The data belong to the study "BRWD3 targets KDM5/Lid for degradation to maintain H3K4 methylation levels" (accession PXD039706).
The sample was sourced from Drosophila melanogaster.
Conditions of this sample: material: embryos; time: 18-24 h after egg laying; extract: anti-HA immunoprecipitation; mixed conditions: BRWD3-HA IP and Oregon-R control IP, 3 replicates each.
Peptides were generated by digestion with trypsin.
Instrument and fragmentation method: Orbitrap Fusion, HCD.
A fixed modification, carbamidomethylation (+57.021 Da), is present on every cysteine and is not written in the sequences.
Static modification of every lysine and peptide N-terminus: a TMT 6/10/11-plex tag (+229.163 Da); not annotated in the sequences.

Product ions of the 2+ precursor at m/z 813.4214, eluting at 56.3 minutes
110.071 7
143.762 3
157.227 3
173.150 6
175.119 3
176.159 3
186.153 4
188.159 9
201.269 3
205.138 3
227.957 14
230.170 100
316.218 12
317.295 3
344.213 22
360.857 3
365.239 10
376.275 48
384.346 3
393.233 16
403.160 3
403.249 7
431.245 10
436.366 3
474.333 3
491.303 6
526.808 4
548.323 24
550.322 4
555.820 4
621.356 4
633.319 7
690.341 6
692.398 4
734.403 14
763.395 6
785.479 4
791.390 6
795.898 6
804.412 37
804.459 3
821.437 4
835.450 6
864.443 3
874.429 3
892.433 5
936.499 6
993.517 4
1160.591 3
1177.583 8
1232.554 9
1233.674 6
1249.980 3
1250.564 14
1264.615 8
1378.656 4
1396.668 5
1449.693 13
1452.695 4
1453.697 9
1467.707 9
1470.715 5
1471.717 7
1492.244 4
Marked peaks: 230.170 cleaved tag | 316.218 a1 | 344.213 b1 | 376.275 y1 | 403.249 a2 | 431.245 b2 | 491.303 y2 | 548.323 y3 | 633.319 b3 | 690.341 b4 | 734.403 y4 | 763.395 a5 | 791.390 b5 | 804.412 parent-H2O²⁺ | 835.450 y5 | 864.443 a6 | 874.429 b6-H2O | 892.433 b6 | 936.499 y6 | 993.517 y7 | 1177.583 y8-H2O | 1232.554 b9-H2O | 1250.564 b9 | 1264.615 y9-H2O
Assignment: NSW[Oxidation]GTTWGDK - 0.90
PTMs: oxidation on W3 | Chemical formula: C67[13C]8H110N16[15N]2O22 | Theoretical neutral mass: 1624.8251 Da | Precursor mass error: +1.9 ppm | Share of listed intensity explained: 64% | Bonds covered: 9 of 9 | Precursor neutral mass: 1624.828 Da